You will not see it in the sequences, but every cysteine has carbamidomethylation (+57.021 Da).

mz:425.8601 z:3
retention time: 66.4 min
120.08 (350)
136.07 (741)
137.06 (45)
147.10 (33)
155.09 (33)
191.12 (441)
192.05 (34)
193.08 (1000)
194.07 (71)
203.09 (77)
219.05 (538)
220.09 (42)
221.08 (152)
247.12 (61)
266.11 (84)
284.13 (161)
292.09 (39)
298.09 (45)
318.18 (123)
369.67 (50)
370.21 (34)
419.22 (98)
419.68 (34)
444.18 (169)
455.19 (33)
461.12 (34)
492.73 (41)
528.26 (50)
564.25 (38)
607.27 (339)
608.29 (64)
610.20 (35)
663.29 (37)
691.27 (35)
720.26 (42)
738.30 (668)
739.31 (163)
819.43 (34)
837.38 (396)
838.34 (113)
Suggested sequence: GYAFVMYCHK
Estimated probability: 99%
Alternatives: none
Error: +0.7 ppm
Explained intensity: 73%
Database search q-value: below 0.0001
Identified fragments:
120.08 (350) imm. F
136.07 (741) imm. Y
137.06 (45) ?
147.10 (33) y(1)
155.09 (33) ?
191.12 (441) ?
192.05 (34) ?
193.08 (1000) a(2)
194.07 (71) ?
203.09 (77) b(2)-H2O
219.05 (538) ?
220.09 (42) ?
221.08 (152) b(2)
247.12 (61) ?
266.11 (84) y(2)-H2O
284.13 (161) y(2)
292.09 (39) b(3)
298.09 (45) ?
318.18 (123) ?
369.67 (50) y(5) 2+
370.21 (34) ?
419.22 (98) y(6) 2+
419.68 (34) ?
444.18 (169) y(3)
455.19 (33) ?
461.12 (34) ?
492.73 (41) y(7) 2+
528.26 (50) y(8) 2+
564.25 (38) ?
607.27 (339) y(4)
608.29 (64) y(4) 13C
610.20 (35) ?
663.29 (37) ?
691.27 (35) ?
720.26 (42) ?
738.30 (668) y(5)
739.31 (163) y(5) 13C
819.43 (34) ?
837.38 (396) y(6)
838.34 (113) y(6) 13C

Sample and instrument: The sample material stems from Homo sapiens. Protease used: trypsin. Precursors were fragmented using HCD; instrument: Orbitrap Fusion Lumos. Low-resolution MS/MS; allow 0.5 m/z on fragment masses.